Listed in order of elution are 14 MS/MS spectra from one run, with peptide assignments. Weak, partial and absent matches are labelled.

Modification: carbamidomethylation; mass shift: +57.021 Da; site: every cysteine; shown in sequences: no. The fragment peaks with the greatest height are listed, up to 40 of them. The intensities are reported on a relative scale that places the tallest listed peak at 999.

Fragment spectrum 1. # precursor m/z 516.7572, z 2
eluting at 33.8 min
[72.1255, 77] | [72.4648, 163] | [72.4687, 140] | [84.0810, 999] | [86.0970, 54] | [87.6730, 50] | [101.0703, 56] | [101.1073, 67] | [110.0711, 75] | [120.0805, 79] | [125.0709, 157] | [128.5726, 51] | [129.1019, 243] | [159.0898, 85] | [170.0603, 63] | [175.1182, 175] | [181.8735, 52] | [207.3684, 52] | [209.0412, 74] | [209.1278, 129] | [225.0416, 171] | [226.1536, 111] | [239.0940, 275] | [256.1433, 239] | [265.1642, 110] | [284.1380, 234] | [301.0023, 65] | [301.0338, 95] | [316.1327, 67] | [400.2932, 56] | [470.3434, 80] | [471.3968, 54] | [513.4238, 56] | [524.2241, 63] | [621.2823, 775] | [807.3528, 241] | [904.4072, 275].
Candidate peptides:
1) KPWPSMMR | confident
Bond coverage: 5 of 7
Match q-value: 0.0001
Peaks accounted for:
m/z 84.08: Imm-K-NH3
m/z 101.11: a1
m/z 159.09: Imm-W
m/z 175.12: y1
m/z 209.13: b2-NH3
m/z 226.15: b2
m/z 316.13: internal PSM
m/z 524.22: y4
m/z 621.28: y5
m/z 807.35: y6
m/z 904.41: y7

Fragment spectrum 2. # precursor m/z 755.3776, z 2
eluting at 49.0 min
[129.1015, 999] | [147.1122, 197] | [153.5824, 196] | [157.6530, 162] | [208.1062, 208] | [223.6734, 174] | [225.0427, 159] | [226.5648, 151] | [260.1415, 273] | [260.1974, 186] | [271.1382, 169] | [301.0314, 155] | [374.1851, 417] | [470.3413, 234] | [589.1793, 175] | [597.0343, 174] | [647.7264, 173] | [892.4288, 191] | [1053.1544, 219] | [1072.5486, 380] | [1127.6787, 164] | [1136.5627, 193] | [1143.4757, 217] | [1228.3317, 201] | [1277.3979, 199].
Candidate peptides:
1) MKNPFGNM[+15.9949]SNILK | probable
Bond coverage: 4 of 12
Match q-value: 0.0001
Peaks accounted for:
m/z 129.10: y1-H2O
m/z 147.11: y1
m/z 260.14: b2
m/z 260.20: y2
m/z 374.19: b3
m/z 1136.56: y10

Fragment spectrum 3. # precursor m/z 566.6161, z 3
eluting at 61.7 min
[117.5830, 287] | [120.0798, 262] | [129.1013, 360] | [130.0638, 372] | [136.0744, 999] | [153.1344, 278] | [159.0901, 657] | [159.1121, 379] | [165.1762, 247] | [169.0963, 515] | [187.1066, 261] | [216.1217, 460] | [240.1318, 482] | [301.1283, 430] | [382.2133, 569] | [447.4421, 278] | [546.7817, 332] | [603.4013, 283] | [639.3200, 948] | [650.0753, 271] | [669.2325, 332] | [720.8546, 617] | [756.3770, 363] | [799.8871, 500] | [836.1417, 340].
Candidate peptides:
1) VSAYWNVDFTRPSR | probable
Bond coverage: 5 of 13
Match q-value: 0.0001
Peaks accounted for:
m/z 120.08: Imm-F
m/z 136.07: Imm-Y
m/z 159.09: Imm-W
m/z 159.11: a2
m/z 169.10: b2-H2O
m/z 187.11: b2
m/z 240.13: b3-H2O
m/z 301.13: internal WN
m/z 382.21: y6²⁺
m/z 639.32: y10²⁺
m/z 720.85: y11²⁺
m/z 756.38: y12²⁺
m/z 799.89: y13²⁺

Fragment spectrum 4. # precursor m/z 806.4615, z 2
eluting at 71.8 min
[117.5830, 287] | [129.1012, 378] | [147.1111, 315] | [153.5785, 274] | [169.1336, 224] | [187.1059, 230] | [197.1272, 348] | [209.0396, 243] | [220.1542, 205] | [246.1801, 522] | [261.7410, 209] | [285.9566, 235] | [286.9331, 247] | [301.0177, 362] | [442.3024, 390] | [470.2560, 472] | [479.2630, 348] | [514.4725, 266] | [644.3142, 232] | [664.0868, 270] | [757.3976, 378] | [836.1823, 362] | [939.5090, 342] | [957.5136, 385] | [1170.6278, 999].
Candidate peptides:
1) RQLMDILSVNPVVK | probable
Bond coverage: 6 of 13
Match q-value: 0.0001
Peaks accounted for:
m/z 129.10: y1-H2O
m/z 147.11: y1
m/z 169.13: internal PV-CO
m/z 187.11: internal SV
m/z 197.13: internal PV
m/z 246.18: y2
m/z 442.30: y4
m/z 470.26: b8-H2O²⁺
m/z 479.26: b8²⁺
m/z 644.31: b5
m/z 757.40: b6
m/z 939.51: b8-H2O
m/z 957.51: b8
m/z 1170.63: b10

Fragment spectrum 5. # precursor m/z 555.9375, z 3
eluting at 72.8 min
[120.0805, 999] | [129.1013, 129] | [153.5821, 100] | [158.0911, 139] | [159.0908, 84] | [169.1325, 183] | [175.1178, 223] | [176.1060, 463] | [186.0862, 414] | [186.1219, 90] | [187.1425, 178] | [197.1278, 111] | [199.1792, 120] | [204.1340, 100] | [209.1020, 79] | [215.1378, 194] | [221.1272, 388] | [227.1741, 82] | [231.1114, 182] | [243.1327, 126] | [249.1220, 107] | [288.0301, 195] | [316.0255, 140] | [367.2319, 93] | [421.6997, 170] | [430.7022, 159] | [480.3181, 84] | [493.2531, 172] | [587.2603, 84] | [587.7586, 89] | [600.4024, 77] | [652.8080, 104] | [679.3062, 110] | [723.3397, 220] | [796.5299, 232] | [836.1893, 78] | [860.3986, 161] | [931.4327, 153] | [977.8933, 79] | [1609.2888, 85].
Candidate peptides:
1) FTLLEMAHTEGFNR | confident
Bond coverage: 7 of 13
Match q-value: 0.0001
Peaks accounted for:
m/z 120.08: Imm-F
m/z 158.09: y1-NH3
m/z 175.12: y1
m/z 187.14: internal TL-CO
m/z 197.13: internal TL-H2O
m/z 199.18: internal LL-CO
m/z 209.10: internal AH
m/z 215.14: internal TL
m/z 221.13: a2
m/z 227.17: internal LL
m/z 231.11: b2-H2O
m/z 243.13: internal LE
m/z 249.12: b2
m/z 421.70: y7-H2O²⁺
m/z 430.70: y7²⁺
m/z 493.25: y4
m/z 587.26: y10-H2O²⁺
m/z 587.76: y10-H2O²⁺+i
m/z 652.81: y11²⁺
m/z 723.34: y6
m/z 860.40: y7
m/z 931.43: y8

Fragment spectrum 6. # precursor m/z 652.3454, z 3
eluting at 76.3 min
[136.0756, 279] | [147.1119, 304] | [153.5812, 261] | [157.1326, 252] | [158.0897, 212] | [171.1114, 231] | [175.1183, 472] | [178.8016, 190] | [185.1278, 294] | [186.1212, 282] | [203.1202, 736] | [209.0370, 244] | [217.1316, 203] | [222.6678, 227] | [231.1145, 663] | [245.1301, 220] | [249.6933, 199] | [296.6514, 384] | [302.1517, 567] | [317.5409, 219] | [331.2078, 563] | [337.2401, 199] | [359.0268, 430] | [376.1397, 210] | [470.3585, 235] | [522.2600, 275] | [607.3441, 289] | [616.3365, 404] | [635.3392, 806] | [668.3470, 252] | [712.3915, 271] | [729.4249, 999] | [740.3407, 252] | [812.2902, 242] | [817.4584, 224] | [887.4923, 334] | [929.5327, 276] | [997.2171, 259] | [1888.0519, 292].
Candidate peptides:
1) KYTEIPFM[+15.9949]SILNQNLK | probable
Bond coverage: 6 of 15
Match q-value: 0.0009
Peaks accounted for:
m/z 136.08: Imm-Y
m/z 147.11: y1
m/z 522.26: b4
m/z 607.34: a5
m/z 616.34: y5
m/z 635.34: b5
m/z 712.39: y6-NH3
m/z 729.42: y6
m/z 929.53: y8

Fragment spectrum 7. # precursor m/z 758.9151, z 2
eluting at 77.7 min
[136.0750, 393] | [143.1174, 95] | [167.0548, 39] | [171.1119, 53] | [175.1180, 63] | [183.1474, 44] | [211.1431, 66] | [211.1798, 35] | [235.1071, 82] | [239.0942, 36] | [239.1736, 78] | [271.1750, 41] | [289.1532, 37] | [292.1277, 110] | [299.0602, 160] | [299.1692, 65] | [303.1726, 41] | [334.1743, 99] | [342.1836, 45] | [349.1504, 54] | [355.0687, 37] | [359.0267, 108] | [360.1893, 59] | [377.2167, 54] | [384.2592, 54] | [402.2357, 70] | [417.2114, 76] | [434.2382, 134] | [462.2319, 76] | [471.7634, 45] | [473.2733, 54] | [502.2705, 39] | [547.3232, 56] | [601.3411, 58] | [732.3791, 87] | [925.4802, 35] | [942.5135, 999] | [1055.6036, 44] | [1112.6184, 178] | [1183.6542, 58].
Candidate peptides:
1) GIYAGLPLMVQAGAR | confident
Bond coverage: 10 of 14
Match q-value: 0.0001
Peaks accounted for:
m/z 136.08: Imm-Y
m/z 143.12: a2
m/z 171.11: b2
m/z 175.12: y1
m/z 183.15: internal LP-CO
m/z 211.14: internal LP
m/z 235.11: internal YA
m/z 292.13: internal YAG
m/z 299.17: internal VQA
m/z 303.17: y3
m/z 334.17: b3
m/z 342.18: internal PLM
m/z 434.24: a5
m/z 462.23: b5
m/z 471.76: y9²⁺
m/z 502.27: y5
m/z 601.34: y6
m/z 732.38: y7
m/z 925.48: y9-NH3
m/z 942.51: y9
m/z 1055.60: y10
m/z 1112.62: y11
m/z 1183.65: y12

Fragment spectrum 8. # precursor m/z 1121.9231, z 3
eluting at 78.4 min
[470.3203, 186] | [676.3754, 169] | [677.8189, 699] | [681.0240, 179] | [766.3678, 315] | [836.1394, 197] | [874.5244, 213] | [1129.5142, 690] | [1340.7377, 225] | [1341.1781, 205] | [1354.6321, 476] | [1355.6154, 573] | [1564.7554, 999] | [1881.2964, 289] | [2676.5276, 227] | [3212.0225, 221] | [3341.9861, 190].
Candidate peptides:
1) LDIQSQPGLGTHIVVQIPLPGAPHESSTSAASR | possible
Peaks accounted for:
m/z 677.82: y14²⁺
m/z 766.37: y8
m/z 1129.51: y11
m/z 1354.63: y14
m/z 1564.76: y16

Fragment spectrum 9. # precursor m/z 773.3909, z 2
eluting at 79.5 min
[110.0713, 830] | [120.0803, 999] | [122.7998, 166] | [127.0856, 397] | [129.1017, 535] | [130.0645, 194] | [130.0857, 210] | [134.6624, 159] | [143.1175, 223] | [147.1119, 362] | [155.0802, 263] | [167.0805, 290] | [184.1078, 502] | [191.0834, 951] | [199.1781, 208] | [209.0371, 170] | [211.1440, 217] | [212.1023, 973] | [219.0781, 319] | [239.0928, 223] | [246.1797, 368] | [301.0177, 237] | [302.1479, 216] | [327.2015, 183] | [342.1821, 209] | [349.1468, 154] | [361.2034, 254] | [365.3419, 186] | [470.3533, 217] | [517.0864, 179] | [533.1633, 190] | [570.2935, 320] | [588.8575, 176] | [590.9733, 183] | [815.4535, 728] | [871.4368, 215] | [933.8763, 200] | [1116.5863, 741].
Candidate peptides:
1) M[+15.9949]APNPGFPLMLDVK | probable
Bond coverage: 5 of 13
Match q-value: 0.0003
Peaks accounted for:
m/z 120.08: Imm-F
m/z 129.10: y1-H2O
m/z 130.09: y1-NH3
m/z 147.11: y1
m/z 155.08: b2-CH4SO
m/z 191.08: a2
m/z 219.08: b2
m/z 246.18: y2
m/z 302.15: internal PGF
m/z 342.18: internal PLM
m/z 361.20: y3
m/z 570.29: internal PLMLD
m/z 815.45: y7

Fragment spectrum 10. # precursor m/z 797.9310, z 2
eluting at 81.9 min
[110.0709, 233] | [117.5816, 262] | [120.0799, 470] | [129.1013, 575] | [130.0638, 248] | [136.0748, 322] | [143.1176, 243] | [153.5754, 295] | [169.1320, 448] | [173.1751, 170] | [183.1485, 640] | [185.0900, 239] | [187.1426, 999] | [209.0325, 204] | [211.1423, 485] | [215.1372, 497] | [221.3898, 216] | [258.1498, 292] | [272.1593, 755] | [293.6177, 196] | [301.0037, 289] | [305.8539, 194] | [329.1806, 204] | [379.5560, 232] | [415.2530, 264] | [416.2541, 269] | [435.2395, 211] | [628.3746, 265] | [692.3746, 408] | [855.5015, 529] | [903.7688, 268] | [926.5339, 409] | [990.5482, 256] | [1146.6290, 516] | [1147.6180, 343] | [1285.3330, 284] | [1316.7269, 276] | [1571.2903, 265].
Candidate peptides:
1) TLGLGYANLGTVLM[+15.9949]R | probable
Bond coverage: 5 of 14
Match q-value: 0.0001
Peaks accounted for:
m/z 136.07: Imm-Y
m/z 187.14: a2
m/z 215.14: b2
m/z 272.16: b3
m/z 435.24: y3
m/z 628.37: y6-CH4SO
m/z 692.37: y6
m/z 855.50: y8-CH4SO
m/z 926.53: y9-CH4SO
m/z 990.55: y9
m/z 1146.63: y11-CH4SO
m/z 1316.73: y13-CH4SO

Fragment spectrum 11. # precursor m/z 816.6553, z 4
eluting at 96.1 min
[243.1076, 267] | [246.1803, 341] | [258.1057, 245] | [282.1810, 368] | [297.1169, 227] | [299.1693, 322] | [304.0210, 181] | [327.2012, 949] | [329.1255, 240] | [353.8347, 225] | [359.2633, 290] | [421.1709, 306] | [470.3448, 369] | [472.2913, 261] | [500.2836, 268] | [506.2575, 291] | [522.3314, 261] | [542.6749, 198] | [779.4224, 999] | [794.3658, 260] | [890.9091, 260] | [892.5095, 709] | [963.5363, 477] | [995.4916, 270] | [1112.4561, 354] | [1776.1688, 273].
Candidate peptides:
1) LVNLATAEGHPSSVMDMSFANQALGAEYIVK | possible
Peaks accounted for:
m/z 243.11: internal NQ
m/z 246.18: y2
m/z 258.11: internal AEG
m/z 299.17: internal NLA
m/z 327.20: b3
m/z 359.26: y3
m/z 421.17: internal GAEY
m/z 522.33: y4
m/z 779.42: y7
m/z 892.51: y8

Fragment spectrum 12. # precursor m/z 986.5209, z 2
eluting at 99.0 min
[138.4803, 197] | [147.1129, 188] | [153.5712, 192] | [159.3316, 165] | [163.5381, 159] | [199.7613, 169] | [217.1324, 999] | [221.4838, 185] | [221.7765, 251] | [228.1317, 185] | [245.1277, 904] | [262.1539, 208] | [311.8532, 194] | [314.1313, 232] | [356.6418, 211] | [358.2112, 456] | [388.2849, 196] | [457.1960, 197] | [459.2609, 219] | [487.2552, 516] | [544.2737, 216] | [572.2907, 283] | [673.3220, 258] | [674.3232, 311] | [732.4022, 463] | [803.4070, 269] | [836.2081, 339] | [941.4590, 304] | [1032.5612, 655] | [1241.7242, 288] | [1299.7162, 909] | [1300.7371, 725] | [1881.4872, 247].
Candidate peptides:
1) GEPFLEPGLPESFNVLVK | possible
Peaks accounted for:
m/z 147.11: y1
m/z 544.27: b5
m/z 673.32: b6
m/z 1032.56: y9
m/z 1299.72: y12

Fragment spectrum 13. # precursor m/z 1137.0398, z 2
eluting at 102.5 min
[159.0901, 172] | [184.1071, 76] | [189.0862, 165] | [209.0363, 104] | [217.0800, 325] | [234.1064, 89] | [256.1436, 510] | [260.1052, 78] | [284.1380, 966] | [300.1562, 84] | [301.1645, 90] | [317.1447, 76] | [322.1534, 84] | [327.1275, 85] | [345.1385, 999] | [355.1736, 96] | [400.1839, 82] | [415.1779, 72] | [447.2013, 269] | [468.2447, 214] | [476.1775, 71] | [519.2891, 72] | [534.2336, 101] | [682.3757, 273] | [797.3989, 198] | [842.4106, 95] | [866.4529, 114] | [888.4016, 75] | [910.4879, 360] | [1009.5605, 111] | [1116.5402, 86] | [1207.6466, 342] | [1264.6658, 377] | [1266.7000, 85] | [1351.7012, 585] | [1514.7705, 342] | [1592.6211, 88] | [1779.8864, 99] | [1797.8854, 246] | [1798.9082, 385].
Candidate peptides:
1) SEQMPWYSGPTVLDTLSSFK | confident
Bond coverage: 12 of 19
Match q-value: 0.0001
Peaks accounted for:
m/z 159.09: Imm-W
m/z 189.09: a2
m/z 217.08: b2
m/z 256.14: internal PW-CO
m/z 260.11: internal QM
m/z 284.14: internal PW
m/z 317.14: a3
m/z 327.13: b3-H2O
m/z 345.14: b3
m/z 415.18: internal MPW
m/z 447.20: internal PWY
m/z 468.24: y4
m/z 476.18: b4
m/z 534.23: internal PWYS
m/z 682.38: y6
m/z 797.40: y7
m/z 842.41: y15-NH3²⁺
m/z 910.49: y8
m/z 1009.56: y9
m/z 1207.65: y11
m/z 1264.67: y12
m/z 1351.70: y13
m/z 1514.77: y14
m/z 1779.89: y16-H2O
m/z 1797.89: y16

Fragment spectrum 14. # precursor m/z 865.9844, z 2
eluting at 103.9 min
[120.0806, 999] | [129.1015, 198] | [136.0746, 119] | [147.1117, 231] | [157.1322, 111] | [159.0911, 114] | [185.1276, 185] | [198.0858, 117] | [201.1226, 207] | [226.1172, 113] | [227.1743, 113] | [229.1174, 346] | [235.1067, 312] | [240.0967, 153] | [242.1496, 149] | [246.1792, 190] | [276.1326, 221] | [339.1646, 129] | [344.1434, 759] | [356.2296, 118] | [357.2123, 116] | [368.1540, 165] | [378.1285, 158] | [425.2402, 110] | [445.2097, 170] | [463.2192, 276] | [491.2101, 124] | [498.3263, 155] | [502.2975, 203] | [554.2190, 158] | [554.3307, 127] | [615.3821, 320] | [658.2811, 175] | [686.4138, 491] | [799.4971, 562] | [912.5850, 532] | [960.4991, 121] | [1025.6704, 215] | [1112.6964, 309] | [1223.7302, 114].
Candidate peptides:
1) LDDFQSLILALQQVK | confident
Bond coverage: 12 of 14
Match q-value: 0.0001
Peaks accounted for:
m/z 120.08: Imm-F
m/z 129.10: y1-H2O
m/z 147.11: y1
m/z 157.13: internal LA-CO
m/z 185.13: internal LA
m/z 201.12: a2
m/z 227.17: internal LI
m/z 229.12: b2
m/z 242.15: internal LQ
m/z 246.18: y2
m/z 276.13: internal FQ
m/z 344.14: b3
m/z 356.23: y3-H2O
m/z 357.21: y3-NH3
m/z 378.13: internal DDF
m/z 463.22: a4
m/z 491.21: b4
m/z 502.30: y4
m/z 615.38: y5
m/z 686.41: y6
m/z 799.50: y7
m/z 912.59: y8
m/z 1025.67: y9
m/z 1112.70: y10
m/z 1223.73: y11-NH3

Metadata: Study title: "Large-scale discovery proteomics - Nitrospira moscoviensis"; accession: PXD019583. Origin (species): Nitrospira moscoviensis. Conditions of this sample: run type: fraction series; strain: M-1; genome: NZ_CP011801.1; material: cells; medium: NOB mineral salts medium with nitrite; setting: membrane bioreactor, steady state; extract: soluble protein fraction, high pH reversed-phase fractionated; fraction: high pH fraction 7. Protease: trypsin. Source instrument: Q Exactive.